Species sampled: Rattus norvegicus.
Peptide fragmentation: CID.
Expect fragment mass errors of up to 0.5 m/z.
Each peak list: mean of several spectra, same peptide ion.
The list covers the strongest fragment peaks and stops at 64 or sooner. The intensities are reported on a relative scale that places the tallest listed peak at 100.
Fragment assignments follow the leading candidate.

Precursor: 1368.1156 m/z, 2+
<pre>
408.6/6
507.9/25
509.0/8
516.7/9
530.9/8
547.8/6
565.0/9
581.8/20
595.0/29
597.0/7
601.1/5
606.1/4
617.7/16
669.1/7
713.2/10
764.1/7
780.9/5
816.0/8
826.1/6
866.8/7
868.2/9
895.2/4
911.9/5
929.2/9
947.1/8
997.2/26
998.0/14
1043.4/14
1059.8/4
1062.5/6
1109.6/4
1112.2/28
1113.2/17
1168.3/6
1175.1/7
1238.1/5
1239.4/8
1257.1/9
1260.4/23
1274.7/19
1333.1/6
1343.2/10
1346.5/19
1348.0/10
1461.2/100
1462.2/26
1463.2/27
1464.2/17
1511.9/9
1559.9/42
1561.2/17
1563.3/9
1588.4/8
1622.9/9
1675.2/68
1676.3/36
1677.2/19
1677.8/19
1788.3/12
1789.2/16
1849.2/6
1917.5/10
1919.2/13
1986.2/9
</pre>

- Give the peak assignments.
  {"507.9": "y4", "509.0": "y4+i", "595.0": "y5", "601.1": "b6-NH3", "713.2": "b7-H2O", "780.9": "y13^2", "868.2": "y7", "929.2": "b9-H2O", "947.1": "b9", "997.2": "y8", "1043.4": "b10-NH3", "1109.6": "y19^2", "1112.2": "y9", "1113.2": "y9+i", "1175.1": "b11", "1346.5": "y11", "1461.2": "y12", "1462.2": "y12+i", "1788.3": "y15", "1789.2": "y15+i", "1917.5": "y16"}

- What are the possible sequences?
  SNSDITISELDVDSFDEC[Carbamidomethyl]ISPTYK
Reliability: 99%

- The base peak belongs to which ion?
  The ion observed at m/z 1461.2 is y12. It represents the last 12 residues (DSFDECISPTYK), charge 1+.

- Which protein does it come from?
  Signal-induced proliferation-associated 1-like protein 1 (Sipa1l1, O35412), residues 174 to 197.